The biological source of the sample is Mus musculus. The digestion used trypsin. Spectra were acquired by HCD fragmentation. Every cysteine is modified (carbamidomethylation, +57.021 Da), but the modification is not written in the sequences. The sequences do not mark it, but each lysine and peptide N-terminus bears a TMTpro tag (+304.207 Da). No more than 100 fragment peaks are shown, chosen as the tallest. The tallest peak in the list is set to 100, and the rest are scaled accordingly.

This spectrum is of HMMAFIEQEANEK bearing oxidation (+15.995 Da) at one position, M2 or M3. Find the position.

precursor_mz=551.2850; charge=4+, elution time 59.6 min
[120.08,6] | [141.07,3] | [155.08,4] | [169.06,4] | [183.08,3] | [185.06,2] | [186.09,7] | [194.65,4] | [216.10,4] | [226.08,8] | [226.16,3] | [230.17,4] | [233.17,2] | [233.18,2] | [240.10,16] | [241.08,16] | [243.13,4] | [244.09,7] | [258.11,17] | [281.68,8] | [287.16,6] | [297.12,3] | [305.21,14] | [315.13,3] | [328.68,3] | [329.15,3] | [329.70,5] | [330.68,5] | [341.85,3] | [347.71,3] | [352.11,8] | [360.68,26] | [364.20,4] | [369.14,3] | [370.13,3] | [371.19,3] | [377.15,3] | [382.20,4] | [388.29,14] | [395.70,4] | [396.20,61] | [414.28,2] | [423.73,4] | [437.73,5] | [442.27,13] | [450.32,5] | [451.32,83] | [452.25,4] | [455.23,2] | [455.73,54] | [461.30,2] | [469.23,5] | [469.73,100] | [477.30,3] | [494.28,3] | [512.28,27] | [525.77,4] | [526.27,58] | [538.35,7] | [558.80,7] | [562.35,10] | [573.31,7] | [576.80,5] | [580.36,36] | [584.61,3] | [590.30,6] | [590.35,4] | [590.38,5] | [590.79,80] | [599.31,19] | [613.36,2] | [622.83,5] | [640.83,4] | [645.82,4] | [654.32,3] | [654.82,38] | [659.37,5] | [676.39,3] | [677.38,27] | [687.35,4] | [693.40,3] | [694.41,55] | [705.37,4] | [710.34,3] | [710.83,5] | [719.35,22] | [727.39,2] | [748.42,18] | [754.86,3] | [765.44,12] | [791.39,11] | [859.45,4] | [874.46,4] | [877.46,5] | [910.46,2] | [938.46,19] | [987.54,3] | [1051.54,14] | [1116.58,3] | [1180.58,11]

M3 bears the modification, and the peptide is HMM(ox)AFIEQEANEK. b2++ at 287.16 and b2 at 573.31: consistent with M3, not with M2.

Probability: 0.99
Annotation: 120.08 -> Imm-F | 186.09 -> int. AN | 216.10 -> int. NE-CO | 226.08 -> int. NE-H2O | 226.16 -> y1++ | 240.10 -> int. EQ-H2O | 243.13 -> int. IE | 244.09 -> int. NE | 258.11 -> int. EQ | 281.68 -> y2-H2O++ | 287.16 -> b2++ | 297.12 -> int. EAN-H2O | 305.21 -> cleaved tag | 315.13 -> int. EAN | 329.15 -> int. QEA | 347.71 -> y3++ | 360.68 -> b3++ | 371.19 -> int. IEQ | 396.20 -> b4++ | 414.28 -> a1 | 442.27 -> b1 | 451.32 -> y1 | 469.73 -> b5++ | 526.27 -> b6++ | 562.35 -> y2-H2O | 573.31 -> b2 | 580.36 -> y2 | 590.79 -> b7++ | 645.82 -> b8-H2O++ | 654.82 -> b8++ | 676.39 -> y3-H2O | 677.38 -> y3-NH3 | 694.41 -> y3 | 710.34 -> b9-H2O++ | 710.83 -> b9-NH3++ | 719.35 -> b9++ | 727.39 -> b4-CH4SO | 748.42 -> y4-NH3 | 754.86 -> b10++ | 765.44 -> y4 | 791.39 -> b4 | 874.46 -> b5-CH4SO | 877.46 -> y5-NH3 | 910.46 -> a5 | 938.46 -> b5 | 987.54 -> b6-CH4SO | 1051.54 -> b6 | 1116.58 -> b7-CH4SO | 1180.58 -> b7